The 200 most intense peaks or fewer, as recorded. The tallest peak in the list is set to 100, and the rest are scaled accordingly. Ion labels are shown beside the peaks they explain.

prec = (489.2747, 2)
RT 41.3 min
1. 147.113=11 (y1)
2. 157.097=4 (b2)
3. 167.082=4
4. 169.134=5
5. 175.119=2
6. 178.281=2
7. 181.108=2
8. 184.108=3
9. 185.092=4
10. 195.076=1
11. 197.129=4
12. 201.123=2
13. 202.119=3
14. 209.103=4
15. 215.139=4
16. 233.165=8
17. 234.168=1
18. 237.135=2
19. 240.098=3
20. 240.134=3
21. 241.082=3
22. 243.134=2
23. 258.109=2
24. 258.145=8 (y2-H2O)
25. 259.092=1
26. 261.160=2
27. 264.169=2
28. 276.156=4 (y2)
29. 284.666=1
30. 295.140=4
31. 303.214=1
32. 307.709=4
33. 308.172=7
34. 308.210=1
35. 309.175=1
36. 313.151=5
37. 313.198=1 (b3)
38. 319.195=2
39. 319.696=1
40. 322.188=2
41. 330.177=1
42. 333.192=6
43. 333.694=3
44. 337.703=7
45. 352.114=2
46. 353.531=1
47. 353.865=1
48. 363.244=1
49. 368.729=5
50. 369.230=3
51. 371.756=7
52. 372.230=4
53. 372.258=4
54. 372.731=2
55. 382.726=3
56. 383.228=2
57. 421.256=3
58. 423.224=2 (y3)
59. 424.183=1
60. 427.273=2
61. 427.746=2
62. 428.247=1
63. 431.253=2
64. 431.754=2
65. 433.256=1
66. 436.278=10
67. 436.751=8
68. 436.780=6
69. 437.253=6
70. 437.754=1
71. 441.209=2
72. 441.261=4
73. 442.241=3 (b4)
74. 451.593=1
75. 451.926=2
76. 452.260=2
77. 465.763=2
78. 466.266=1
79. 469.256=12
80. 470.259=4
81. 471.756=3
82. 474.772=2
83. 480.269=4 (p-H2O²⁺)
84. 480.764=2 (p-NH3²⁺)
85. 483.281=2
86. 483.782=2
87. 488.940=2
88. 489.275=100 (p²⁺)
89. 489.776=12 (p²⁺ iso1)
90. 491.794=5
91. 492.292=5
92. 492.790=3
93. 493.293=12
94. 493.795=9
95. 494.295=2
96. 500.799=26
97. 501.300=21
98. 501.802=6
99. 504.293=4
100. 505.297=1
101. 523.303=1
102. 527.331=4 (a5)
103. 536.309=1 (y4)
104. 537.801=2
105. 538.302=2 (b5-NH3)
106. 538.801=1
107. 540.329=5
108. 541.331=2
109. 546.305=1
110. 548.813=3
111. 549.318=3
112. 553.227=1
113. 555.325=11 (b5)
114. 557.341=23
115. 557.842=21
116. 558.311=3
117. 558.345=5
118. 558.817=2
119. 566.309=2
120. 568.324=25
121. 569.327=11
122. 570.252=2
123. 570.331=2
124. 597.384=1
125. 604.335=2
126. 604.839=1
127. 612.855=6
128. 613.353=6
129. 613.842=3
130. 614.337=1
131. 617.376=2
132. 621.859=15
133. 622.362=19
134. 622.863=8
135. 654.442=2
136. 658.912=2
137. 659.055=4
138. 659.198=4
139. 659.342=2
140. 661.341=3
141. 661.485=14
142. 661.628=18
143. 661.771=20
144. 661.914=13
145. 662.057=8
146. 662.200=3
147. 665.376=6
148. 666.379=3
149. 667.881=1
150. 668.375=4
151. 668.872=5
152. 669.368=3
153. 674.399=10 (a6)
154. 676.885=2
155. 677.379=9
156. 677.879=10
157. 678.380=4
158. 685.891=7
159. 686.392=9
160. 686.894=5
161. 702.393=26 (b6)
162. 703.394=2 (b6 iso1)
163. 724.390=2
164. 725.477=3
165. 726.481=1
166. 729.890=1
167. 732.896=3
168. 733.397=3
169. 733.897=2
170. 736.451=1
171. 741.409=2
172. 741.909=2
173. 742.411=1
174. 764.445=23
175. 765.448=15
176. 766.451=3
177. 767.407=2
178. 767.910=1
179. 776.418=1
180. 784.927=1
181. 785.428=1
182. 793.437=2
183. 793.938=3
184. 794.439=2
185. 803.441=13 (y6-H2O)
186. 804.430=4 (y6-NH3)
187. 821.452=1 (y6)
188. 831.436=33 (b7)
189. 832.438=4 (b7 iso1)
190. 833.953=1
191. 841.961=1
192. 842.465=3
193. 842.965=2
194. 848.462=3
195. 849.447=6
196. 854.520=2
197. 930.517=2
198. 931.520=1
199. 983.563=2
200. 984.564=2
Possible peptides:
* GVRELFEK (confidence 0.95)
Calculated monoisotopic mass: 976.5342 Da
Mass error: +0.7 ppm
Bonds covered: 6 of 7
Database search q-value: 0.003
Observed mass: 976.535 Da
Specificity: one end was not made by the enzyme

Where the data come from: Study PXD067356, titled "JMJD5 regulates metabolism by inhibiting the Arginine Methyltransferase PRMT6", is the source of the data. Species listed for the study: Homo sapiens and Mus musculus. Conditions of this sample: genotype: JMJD5 catalytically dead mutant. Digestion: trypsin. The mass spectrometer used was Orbitrap Fusion Lumos, with HCD as the fragmentation method.